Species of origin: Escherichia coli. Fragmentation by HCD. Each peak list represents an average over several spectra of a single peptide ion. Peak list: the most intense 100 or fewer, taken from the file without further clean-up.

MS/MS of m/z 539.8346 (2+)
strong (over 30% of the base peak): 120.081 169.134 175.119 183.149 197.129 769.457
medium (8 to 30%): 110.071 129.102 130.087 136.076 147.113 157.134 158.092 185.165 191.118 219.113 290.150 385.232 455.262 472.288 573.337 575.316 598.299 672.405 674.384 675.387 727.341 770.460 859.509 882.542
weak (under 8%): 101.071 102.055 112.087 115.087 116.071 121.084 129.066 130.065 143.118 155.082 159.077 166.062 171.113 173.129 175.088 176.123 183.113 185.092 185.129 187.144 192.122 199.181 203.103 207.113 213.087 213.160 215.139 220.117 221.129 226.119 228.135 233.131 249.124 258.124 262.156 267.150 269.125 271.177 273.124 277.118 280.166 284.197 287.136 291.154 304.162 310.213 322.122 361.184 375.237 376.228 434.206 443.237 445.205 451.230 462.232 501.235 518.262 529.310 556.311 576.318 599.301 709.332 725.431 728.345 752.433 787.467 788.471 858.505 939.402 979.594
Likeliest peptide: VPLPVTPSLR (0.99)
Mods: none
Chemical formula: C50H87N13O13
Protein: Probable L,D-transpeptidase ErfK/SrfK (erfK, P39176)
Position in protein: 266-275
Organism: Escherichia coli
Marked peaks:
m/z 112.09: imm R-NH3
m/z 158.09: y1-NH3
m/z 169.13: a2
m/z 175.12: y1
m/z 176.12: y1 isotope
m/z 185.09: internal PS
m/z 197.13: b2
m/z 271.18: y2-NH3
m/z 310.21: b3
m/z 375.24: y3
m/z 376.23: y7-H2O^2
m/z 385.23: y7^2
m/z 455.26: y4-NH3
m/z 472.29: y4
m/z 556.31: y5-NH3
m/z 573.34: y5
m/z 672.41: y6
m/z 752.43: y7-NH3
m/z 769.46: y7
m/z 770.46: y7 isotope
m/z 882.54: y8
m/z 979.59: y9